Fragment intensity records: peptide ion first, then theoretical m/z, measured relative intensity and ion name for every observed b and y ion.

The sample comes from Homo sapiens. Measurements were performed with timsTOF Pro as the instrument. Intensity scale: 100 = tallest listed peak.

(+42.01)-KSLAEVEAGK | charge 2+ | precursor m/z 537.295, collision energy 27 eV
-----
m/z: 258.145 Int.: 100 "b2"
m/z: 371.229 Int.: 73 "b3"
m/z: 404.214 Int.: 85 "y4"
m/z: 571.309 Int.: 55 "b5"
m/z: 632.325 Int.: 99 "y6"
m/z: 670.377 Int.: 55 "b6"
m/z: 703.362 Int.: 66 "y7"
m/z: 903.478 Int.: 65 "y9"
-----

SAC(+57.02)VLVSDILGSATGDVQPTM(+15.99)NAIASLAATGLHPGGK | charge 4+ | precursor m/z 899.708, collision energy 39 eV
-----
m/z: 531.260 Int.: 68 "b5"
m/z: 554.809 Int.: 100 "y12++"
m/z: 630.328 Int.: 25 "b6"
m/z: 665.373 Int.: 73 "y7"
m/z: 766.421 Int.: 48 "y8"
m/z: 832.387 Int.: 37 "b8"
m/z: 908.495 Int.: 16 "y10"
m/z: 911.978 Int.: 62 "y19++"
m/z: 945.471 Int.: 35 "b9"
m/z: 976.007 Int.: 47 "y20++"
m/z: 1021.579 Int.: 43 "y11"
-----

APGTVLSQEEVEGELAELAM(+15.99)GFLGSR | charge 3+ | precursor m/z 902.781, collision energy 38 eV
-----
m/z: 319.172 Int.: 100 "y3"
m/z: 426.235 Int.: 49 "b5"
m/z: 427.713 Int.: 62 "y8++"
m/z: 432.257 Int.: 38 "y4"
m/z: 484.255 Int.: 58 "y9++"
m/z: 626.351 Int.: 33 "b7"
m/z: 636.346 Int.: 26 "y6"
m/z: 640.837 Int.: 62 "y12++"
m/z: 783.382 Int.: 30 "y7"
m/z: 854.419 Int.: 52 "y8"
m/z: 967.503 Int.: 17 "y9"
m/z: 1012.495 Int.: 12 "b10"
m/z: 1096.546 Int.: 54 "y10"
m/z: 1111.563 Int.: 22 "b11"
m/z: 1167.583 Int.: 17 "y11"
-----

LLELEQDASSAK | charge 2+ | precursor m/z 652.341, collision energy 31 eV
-----
m/z: 227.175 Int.: 54 "b2"
m/z: 305.182 Int.: 54 "y3"
m/z: 356.218 Int.: 62 "b3"
m/z: 392.214 Int.: 36 "y4"
m/z: 463.251 Int.: 84 "y5"
m/z: 469.302 Int.: 60 "b4"
m/z: 578.278 Int.: 35 "y6"
m/z: 598.345 Int.: 25 "b5"
m/z: 706.337 Int.: 100 "y7"
m/z: 726.403 Int.: 21 "b6"
m/z: 835.379 Int.: 54 "y8"
m/z: 948.463 Int.: 79 "y9"
m/z: 1077.506 Int.: 78 "y10"
m/z: 1157.568 Int.: 23 "b11"
m/z: 1190.590 Int.: 32 "y11"
-----

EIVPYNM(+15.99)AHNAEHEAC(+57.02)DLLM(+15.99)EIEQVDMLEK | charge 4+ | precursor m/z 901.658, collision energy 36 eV
-----
m/z: 243.134 Int.: 100 "b2"
m/z: 342.202 Int.: 39 "b3"
m/z: 520.280 Int.: 12 "y4"
m/z: 635.307 Int.: 71 "y5"
m/z: 690.823 Int.: 60 "y11++"
m/z: 734.375 Int.: 50 "y6"
m/z: 862.434 Int.: 20 "y7"
m/z: 941.896 Int.: 42 "b16++"
m/z: 976.954 Int.: 15 "y16++"
m/z: 991.477 Int.: 32 "y8"
m/z: 1055.952 Int.: 25 "b18++"
m/z: 1104.561 Int.: 23 "y9"
m/z: 1112.494 Int.: 65 "b19++"
m/z: 1233.603 Int.: 32 "y10"
m/z: 1250.532 Int.: 53 "b21++"
-----

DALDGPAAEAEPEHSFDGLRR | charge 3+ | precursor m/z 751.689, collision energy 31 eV
-----
m/z: 300.155 Int.: 24 "b3"
m/z: 308.680 Int.: 16 "y5++"
m/z: 415.182 Int.: 81 "b4"
m/z: 472.204 Int.: 32 "b5"
m/z: 494.260 Int.: 36 "y8++"
m/z: 501.326 Int.: 30 "y4"
m/z: 569.257 Int.: 16 "b6"
m/z: 607.307 Int.: 26 "y10++"
m/z: 616.353 Int.: 15 "y5"
m/z: 640.294 Int.: 39 "b7"
m/z: 671.829 Int.: 23 "y11++"
m/z: 707.347 Int.: 38 "y12++"
m/z: 711.331 Int.: 22 "b8"
m/z: 771.868 Int.: 61 "y13++"
m/z: 807.387 Int.: 31 "y14++"
m/z: 840.373 Int.: 23 "b9"
m/z: 842.906 Int.: 33 "y15++"
m/z: 891.432 Int.: 100 "y16++"
m/z: 919.943 Int.: 53 "y17++"
m/z: 977.456 Int.: 91 "y18++"
m/z: 987.512 Int.: 14 "y8"
m/z: 1033.998 Int.: 14 "y19++"
m/z: 1040.453 Int.: 22 "b11"
m/z: 1213.607 Int.: 10 "y10"
-----

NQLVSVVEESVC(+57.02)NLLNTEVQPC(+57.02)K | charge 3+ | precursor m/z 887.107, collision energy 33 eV
-----
m/z: 404.196 Int.: 100 "y3"
m/z: 455.261 Int.: 40 "b4"
m/z: 488.232 Int.: 89 "y8++"
m/z: 532.255 Int.: 33 "y4"
m/z: 631.323 Int.: 37 "y5"
m/z: 641.362 Int.: 46 "b6"
m/z: 740.430 Int.: 44 "b7"
m/z: 760.366 Int.: 35 "y6"
m/z: 861.413 Int.: 43 "y7"
m/z: 895.924 Int.: 52 "y15++"
m/z: 975.456 Int.: 22 "y8"
m/z: 1088.541 Int.: 46 "y9"
-----

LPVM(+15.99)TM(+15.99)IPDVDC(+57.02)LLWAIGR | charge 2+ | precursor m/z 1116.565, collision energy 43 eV
-----
m/z: 345.224 Int.: 91 "y3"
m/z: 416.262 Int.: 100 "y4"
m/z: 558.296 Int.: 35 "b5"
m/z: 602.341 Int.: 53 "y5"
m/z: 705.331 Int.: 53 "b6"
m/z: 818.415 Int.: 59 "b7"
m/z: 828.509 Int.: 43 "y7"
m/z: 988.540 Int.: 59 "y8"
m/z: 1030.495 Int.: 90 "b9"
m/z: 1129.563 Int.: 21 "b10"
m/z: 1202.635 Int.: 53 "y10"
-----

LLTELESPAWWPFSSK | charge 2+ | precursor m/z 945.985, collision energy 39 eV
-----
m/z: 328.223 Int.: 66 "b3"
m/z: 457.266 Int.: 29 "b4"
m/z: 468.245 Int.: 87 "y4"
m/z: 565.298 Int.: 79 "y5"
m/z: 570.350 Int.: 97 "b5"
m/z: 699.392 Int.: 92 "b6"
m/z: 751.377 Int.: 53 "y6"
m/z: 786.424 Int.: 29 "b7"
m/z: 937.457 Int.: 17 "y7"
m/z: 954.514 Int.: 48 "b9"
m/z: 1105.547 Int.: 53 "y9"
m/z: 1192.579 Int.: 100 "y10"
m/z: 1321.621 Int.: 67 "y11"
-----

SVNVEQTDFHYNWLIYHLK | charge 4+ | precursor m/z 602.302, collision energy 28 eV
-----
m/z: 301.151 Int.: 72 "b3"
m/z: 397.256 Int.: 44 "y3"
m/z: 400.219 Int.: 99 "b4"
m/z: 529.262 Int.: 69 "b5"
m/z: 560.319 Int.: 73 "y4"
m/z: 673.403 Int.: 100 "y5"
m/z: 767.404 Int.: 48 "y11++"
m/z: 875.441 Int.: 32 "y13++"
m/z: 972.567 Int.: 25 "y7"
m/z: 1003.992 Int.: 99 "y15++"
m/z: 1005.473 Int.: 37 "b16++"
m/z: 1386.732 Int.: 31 "y10"
-----

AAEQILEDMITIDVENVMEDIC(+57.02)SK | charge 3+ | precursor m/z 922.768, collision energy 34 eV
-----
m/z: 234.145 Int.: 94 "y2"
m/z: 272.124 Int.: 74 "b3"
m/z: 394.175 Int.: 43 "y3"
m/z: 400.183 Int.: 51 "b4"
m/z: 612.765 Int.: 54 "y10++"
m/z: 622.286 Int.: 40 "y5"
m/z: 626.351 Int.: 38 "b6"
m/z: 662.300 Int.: 69 "y11++"
m/z: 751.329 Int.: 27 "y6"
m/z: 826.879 Int.: 55 "y14++"
m/z: 882.370 Int.: 28 "y7"
m/z: 981.438 Int.: 48 "y8"
m/z: 1095.481 Int.: 100 "y9"
m/z: 1114.545 Int.: 8 "b10"
m/z: 1224.524 Int.: 58 "y10"
-----

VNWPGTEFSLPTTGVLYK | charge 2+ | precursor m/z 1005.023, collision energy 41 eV
-----
m/z: 214.119 Int.: 65 "b2"
m/z: 400.198 Int.: 30 "b3"
m/z: 423.260 Int.: 30 "y3"
m/z: 497.251 Int.: 28 "b4"
m/z: 579.350 Int.: 43 "y5"
m/z: 655.320 Int.: 27 "b6"
m/z: 781.445 Int.: 37 "y7"
m/z: 878.498 Int.: 100 "y8"
m/z: 1018.463 Int.: 30 "b9"
m/z: 1131.547 Int.: 40 "b10"
m/z: 1487.717 Int.: 64 "b14"
m/z: 1609.847 Int.: 28 "y15"
-----